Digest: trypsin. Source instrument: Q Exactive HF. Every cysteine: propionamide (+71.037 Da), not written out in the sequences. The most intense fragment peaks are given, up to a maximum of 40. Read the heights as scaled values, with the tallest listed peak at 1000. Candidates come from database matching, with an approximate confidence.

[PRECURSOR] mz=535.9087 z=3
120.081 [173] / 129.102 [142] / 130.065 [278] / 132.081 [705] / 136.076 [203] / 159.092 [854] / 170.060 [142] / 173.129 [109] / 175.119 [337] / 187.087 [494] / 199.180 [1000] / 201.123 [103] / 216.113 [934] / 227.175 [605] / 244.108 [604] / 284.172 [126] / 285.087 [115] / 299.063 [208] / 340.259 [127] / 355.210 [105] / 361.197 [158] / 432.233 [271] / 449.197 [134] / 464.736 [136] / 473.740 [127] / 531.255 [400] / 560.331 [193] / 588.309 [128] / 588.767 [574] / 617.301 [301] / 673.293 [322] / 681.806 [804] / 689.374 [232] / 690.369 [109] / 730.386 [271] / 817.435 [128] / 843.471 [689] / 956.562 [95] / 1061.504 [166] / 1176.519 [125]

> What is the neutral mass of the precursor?
1604.704 Da, which is the difference m/z − 1.00728 multiplied by 3.

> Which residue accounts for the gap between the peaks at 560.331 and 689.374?
The separation is 129.043, consistent with glutamate (E) at residue mass 129.043.

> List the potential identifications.
1. GWWDDEQEKAWR 0.99

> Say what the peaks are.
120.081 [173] [unassigned] / 129.102 [142] [unassigned] / 130.065 [278] [unassigned] / 132.081 [705] [unassigned] / 136.076 [203] [unassigned] / 159.092 [854] [imm(W)] / 170.060 [142] [unassigned] / 173.129 [109] [unassigned] / 175.119 [337] [y(1)] / 187.087 [494] [unassigned] / 199.180 [1000] [unassigned] / 201.123 [103] [unassigned] / 216.113 [934] [a(2)] / 227.175 [605] [unassigned] / 244.108 [604] [b(2)] / 284.172 [126] [unassigned] / 285.087 [115] [unassigned] / 299.063 [208] [unassigned] / 340.259 [127] [unassigned] / 355.210 [105] [unassigned] / 361.197 [158] [y(2)] / 432.233 [271] [y(3)] / 449.197 [134] [unassigned] / 464.736 [136] [y(7)-H2O²⁺] / 473.740 [127] [y(7)²⁺] / 531.255 [400] [y(8)²⁺] / 560.331 [193] [y(4)] / 588.309 [128] [unassigned] / 588.767 [574] [y(9)²⁺] / 617.301 [301] [unassigned] / 673.293 [322] [y(10)-NH3²⁺] / 681.806 [804] [y(10)²⁺] / 689.374 [232] [y(5)] / 690.369 [109] [unassigned] / 730.386 [271] [unassigned] / 817.435 [128] [y(6)] / 843.471 [689] [unassigned] / 956.562 [95] [unassigned] / 1061.504 [166] [y(8)] / 1176.519 [125] [y(9)]

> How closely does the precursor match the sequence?
The mass error is +2.2 ppm, as the calculated m/z is 535.9075.

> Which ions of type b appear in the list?
b2.

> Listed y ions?
y1, y2, y3, y4, y5, y6, y7, y8, y9 and y10.

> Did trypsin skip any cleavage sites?
n = 1; after K9.